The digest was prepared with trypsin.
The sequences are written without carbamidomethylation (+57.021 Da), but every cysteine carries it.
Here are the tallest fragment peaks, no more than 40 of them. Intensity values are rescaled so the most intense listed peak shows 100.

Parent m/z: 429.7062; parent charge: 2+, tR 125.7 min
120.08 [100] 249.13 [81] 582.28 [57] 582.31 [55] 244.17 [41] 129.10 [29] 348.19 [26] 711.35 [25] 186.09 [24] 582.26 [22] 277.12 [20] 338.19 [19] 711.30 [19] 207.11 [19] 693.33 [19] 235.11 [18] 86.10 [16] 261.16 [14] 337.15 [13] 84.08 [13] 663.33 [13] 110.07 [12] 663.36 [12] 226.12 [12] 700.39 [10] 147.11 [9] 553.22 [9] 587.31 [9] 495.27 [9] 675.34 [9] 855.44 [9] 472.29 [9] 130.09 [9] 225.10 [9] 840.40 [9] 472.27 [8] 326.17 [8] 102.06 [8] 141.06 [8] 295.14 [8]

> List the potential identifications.
FESFSNK (firm)

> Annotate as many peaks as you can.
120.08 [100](immonium F) 249.13 [81](a2) 582.28 [57](y5) 582.31 [55](?) 244.17 [41](?) 129.10 [29](y1-H2O) 348.19 [26](y3) 711.35 [25](y6) 186.09 [24](?) 582.26 [22](?) 277.12 [20](b2) 338.19 [19](?) 711.30 [19](?) 207.11 [19](int SF-CO) 693.33 [19](y6-H2O) 235.11 [18](int SF) 86.10 [16](?) 261.16 [14](y2) 337.15 [13](?) 84.08 [13](immonium K-NH3) 663.33 [13](?) 110.07 [12](?) 663.36 [12](?) 226.12 [12](?) 700.39 [10](?) 147.11 [9](y1) 553.22 [9](?) 587.31 [9](?) 495.27 [9](y4) 675.34 [9](?) 855.44 [9](?) 472.29 [9](?) 130.09 [9](y1-NH3) 225.10 [9](?) 840.40 [9](?) 472.27 [8](?) 326.17 [8](?) 102.06 [8](immonium E) 141.06 [8](?) 295.14 [8](?)

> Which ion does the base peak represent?
The peak at m/z 120.08 is assigned to immonium F, which represents the immonium ion of phenylalanine.

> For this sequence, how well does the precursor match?
The error is +6.9 ppm relative to the theoretical m/z of 429.7032.

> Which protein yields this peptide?
Calreticulin (calr.L, Q7ZWU8), residues 82 to 88; it is shared, with other genes numbering 2.

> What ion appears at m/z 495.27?
The ion y4 gives the peak at m/z 495.27; it corresponds to the last 4 residues (FSNK), charge 1+.